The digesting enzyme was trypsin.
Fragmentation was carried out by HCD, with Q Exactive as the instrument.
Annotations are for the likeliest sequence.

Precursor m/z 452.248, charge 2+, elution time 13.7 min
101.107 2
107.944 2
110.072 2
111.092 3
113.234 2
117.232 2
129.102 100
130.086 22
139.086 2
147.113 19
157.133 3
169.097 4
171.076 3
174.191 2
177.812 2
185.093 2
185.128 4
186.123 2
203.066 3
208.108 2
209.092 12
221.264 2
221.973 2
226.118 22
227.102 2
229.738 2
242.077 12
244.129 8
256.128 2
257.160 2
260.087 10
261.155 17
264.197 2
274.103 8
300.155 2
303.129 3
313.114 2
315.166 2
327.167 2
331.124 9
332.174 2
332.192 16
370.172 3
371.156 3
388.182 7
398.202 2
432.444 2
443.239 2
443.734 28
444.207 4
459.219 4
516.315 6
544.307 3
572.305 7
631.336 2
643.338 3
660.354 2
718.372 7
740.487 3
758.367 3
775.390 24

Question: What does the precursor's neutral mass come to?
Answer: 902.481 Da. Working: subtract the proton mass 1.00728 from the m/z, then multiply by 2.

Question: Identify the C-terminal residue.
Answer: Lysine, symbol K.

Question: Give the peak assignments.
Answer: {"y1 +K": 147.113, "y2 +N": 261.155, "y3 +A": 332.192, "y5 +AL": 516.315, "y6 +D": 631.336, "y7 +S": 718.372, "y8 +G": 775.390, "b2 +KG": 186.123, "b4 +SD": 388.182, "b5 +A": 459.219, "b6 +L": 572.305, "b7 +A": 643.338, "y1-H2O": 129.102, "y1-NH3": 130.086, "y2-NH3": 244.129, "y3-NH3": 315.166, "y8-NH3": 758.367, "b2-NH3": 169.097, "b3-NH3": 256.128, "b4-H2O": 370.172, "b4-NH3": 371.156, "a1": 101.107, "a6": 544.307, "precursor-H2O²⁺": 443.239, "precursor-NH3²⁺": 443.734, "int. AL-CO": 157.133, "int. AL": 185.128, "int. SD": 203.066, "int. GSD-H2O": 242.077, "int. GSD": 260.087, "int. SDA": 274.103, "int. DAL": 300.155, "int. GSDA": 331.124}

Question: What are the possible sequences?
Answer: KGSDALANK
ID confidence: 99%

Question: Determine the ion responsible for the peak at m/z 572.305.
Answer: m/z 572.305, ion b6, the first 6 residues (KGSDAL), charge 1+.

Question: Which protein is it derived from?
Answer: Thioredoxin (trx, Q8T4L1), residues 19 to 27; number of other genes with the same peptide: 3.